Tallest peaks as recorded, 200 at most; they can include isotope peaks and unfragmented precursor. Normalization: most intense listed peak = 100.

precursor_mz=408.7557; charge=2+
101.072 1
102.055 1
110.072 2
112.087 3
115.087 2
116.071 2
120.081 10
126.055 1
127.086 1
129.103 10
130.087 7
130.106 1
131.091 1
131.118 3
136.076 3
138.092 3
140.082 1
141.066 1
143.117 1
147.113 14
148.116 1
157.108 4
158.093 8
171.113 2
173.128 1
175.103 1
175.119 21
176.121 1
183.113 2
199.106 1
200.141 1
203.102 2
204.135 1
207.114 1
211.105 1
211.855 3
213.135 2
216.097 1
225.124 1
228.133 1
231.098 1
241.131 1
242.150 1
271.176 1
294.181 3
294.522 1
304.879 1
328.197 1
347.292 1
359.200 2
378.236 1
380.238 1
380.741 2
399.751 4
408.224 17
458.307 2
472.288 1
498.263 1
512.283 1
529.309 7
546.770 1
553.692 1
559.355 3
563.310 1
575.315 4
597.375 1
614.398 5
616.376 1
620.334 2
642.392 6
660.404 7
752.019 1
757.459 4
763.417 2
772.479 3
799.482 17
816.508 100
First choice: RTTLGLR (near certain, 99%)
Chemical formula: C34H65N13O10
Mass error: -1.1 ppm
Intensity explained: 55%
Cleavages seen: 6 of 6
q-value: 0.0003
Species: Bacillus subtilis
Observed mass: 815.497 Da
Order taken from the database: none
Labelled peaks: 112.087: Imm-R-NH3 | 157.108: y1-H2O | 158.093: y1-NH3 | 175.119: y1 | 176.121: y1 iso1 | 228.133: b4-NH3^2 | 241.131: b2-NH3 | 271.176: y2-NH3 | 328.197: y3-NH3 | 359.200: b3 | 399.751: precursor-H2O^2 | 458.307: y4 | 472.288: b4 | 512.283: b5-NH3 | 529.309: b5 | 559.355: y5 | 614.398: a6 | 642.392: b6 | 660.404: y6 | 816.508: precursor

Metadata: The sample was sourced from Bacillus subtilis subsp. subtilis str. 168. Conditions of this sample: strain: 168. Protease used: trypsin. Run on Q Exactive.